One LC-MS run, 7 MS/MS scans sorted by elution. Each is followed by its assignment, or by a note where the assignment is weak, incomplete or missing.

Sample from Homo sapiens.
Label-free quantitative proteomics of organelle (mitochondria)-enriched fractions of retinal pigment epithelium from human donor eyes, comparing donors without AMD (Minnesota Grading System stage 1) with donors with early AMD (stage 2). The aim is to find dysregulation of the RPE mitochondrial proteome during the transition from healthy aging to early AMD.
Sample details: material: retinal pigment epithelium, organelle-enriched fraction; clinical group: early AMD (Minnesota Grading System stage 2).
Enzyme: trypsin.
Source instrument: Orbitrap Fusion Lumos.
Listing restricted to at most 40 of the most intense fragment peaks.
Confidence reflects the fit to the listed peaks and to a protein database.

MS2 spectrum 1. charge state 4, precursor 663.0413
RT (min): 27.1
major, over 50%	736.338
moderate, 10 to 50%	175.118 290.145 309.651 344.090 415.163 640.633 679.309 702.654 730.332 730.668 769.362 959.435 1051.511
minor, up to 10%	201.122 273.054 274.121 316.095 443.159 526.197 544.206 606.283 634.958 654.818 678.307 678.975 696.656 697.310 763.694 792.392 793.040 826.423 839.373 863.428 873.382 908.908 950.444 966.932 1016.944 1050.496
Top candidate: C[Pyro-carbamidomethyl]EAVTADSRPHSPQYPHDGRDDR
Posterior probability: 40%
Precursor neutral mass: 2648.136 Da
Fragment annotation: 175.118 y1, 290.145 y2, 309.651 y5^2, 678.307 y11^2, 640.633 y16^3, 678.975 y17^3, 702.654 y18^3, 736.338 y19^3, 769.362 y20^3, 793.040 y21^3, 273.054 b2, 344.090 b3, 443.159 b4, 544.206 b5, 526.197 b5-H2O, 316.095 a3, 415.163 a4, 201.122 int. VT, 679.309 y17^3 M+1

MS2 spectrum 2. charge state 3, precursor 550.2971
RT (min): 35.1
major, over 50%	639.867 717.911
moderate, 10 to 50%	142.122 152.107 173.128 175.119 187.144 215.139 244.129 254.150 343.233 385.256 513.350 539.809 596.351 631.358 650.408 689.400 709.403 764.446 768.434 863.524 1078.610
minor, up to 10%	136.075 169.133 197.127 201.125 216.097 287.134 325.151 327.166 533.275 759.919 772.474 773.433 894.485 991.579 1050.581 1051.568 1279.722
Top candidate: EPETLAEISRHPLR selected as M+1
Posterior probability: 85%
Mods: none
Precursor neutral mass: 1647.869 Da (M+1 peak)
Stretches of unproven order: P2-T4, A6-H11, P12-L13
Fragment annotation: 175.119 y1, 385.256 y3, 1078.610 y9, 539.809 y9^2, 596.351 y10^2, 759.919 y13^2

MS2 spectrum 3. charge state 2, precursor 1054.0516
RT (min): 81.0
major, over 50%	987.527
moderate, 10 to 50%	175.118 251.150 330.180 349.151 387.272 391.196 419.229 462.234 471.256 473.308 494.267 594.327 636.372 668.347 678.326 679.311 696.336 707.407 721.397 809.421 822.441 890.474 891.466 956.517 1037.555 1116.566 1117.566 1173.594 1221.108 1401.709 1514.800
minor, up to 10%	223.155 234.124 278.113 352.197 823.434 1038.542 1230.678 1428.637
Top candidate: LHTT[Formyl]LLDITDPQSVQQAAK
Posterior probability: 35%
Precursor neutral mass: 2106.089 Da
Fragment annotation: 956.517 y9, 251.150 b2, 352.197 b3, 594.327 b5, 707.407 b6, 822.441 b7, 223.155 a2

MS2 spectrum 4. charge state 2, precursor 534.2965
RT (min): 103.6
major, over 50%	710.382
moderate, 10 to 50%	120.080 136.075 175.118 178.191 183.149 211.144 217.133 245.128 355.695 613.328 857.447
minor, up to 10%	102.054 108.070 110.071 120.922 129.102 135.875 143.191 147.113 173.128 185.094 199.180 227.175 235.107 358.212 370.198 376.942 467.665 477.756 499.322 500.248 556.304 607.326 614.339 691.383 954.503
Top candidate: LPFPIID[Dehydrated]DR
Posterior probability: 45%
Could also be: LPFPIIDD[Dehydrated]R [45%]
The fragments leave the site open.
Precursor neutral mass: 1066.578 Da
Fragment annotation for the first candidate: 175.118 y1, 500.248 y4, 613.328 y5, 710.382 y6, 355.695 y6^2, 857.447 y7, 954.503 y8, 477.756 y8^2, 211.144 b2, 358.212 b3, 183.149 a2, 199.180 int. II-CO, 217.133 int. PF-CO, 227.175 int. II, 245.128 int. PF, 120.080 immonium F

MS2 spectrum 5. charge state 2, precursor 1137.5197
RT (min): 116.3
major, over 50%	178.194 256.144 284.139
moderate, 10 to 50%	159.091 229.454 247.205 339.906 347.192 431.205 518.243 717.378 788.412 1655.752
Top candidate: PWFSTYDSTC[Carbamidomethyl]QIAQEIAEK
Posterior probability: 90%
Mods: carbamidomethylation on C10
Precursor neutral mass: 2273.025 Da
Cleavage: one end was not made by the enzyme
Stretches of unproven order: P1-W2, Y6-I12, Q14-I16, A17-K19
Fragment annotation: 347.192 y3, 717.378 y6, 788.412 y7, 1655.752 y14, 284.139 b2, 431.205 b3, 518.243 b4, 256.144 a2, 159.091 immonium W

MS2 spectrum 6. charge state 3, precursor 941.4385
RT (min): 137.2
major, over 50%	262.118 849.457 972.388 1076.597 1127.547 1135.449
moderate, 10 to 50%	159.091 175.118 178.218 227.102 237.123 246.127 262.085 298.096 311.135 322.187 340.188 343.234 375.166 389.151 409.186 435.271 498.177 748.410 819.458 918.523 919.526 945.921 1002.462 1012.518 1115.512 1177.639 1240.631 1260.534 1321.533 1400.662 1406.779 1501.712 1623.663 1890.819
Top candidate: unidentified
Precursor neutral mass: 2821.294 Da

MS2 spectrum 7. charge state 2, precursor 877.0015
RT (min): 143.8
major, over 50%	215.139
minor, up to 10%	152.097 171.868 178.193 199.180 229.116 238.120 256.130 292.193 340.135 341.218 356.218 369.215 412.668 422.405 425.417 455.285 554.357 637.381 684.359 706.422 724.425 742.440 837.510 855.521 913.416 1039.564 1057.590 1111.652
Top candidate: LLEVVTSISDIPTGIPV
Posterior probability: 90%
Mods: none
Precursor neutral mass: 1751.988 Da
Cleavage: one end was not made by the enzyme
Stretches of unproven order: L1-E3, T6-S7, S9-D10, I11-I15, P16-V17
Fragment annotation: 215.139 y2, 356.218 b3, 455.285 b4, 554.357 b5, 742.440 b7, 855.521 b8, 1057.590 b10, 637.381 b6-H2O, 724.425 b7-H2O, 837.510 b8-H2O, 1039.564 b10-H2O, 199.180 a2, 238.120 int. PTG-H2O, 256.130 int. PTG, 369.215 int. IPTG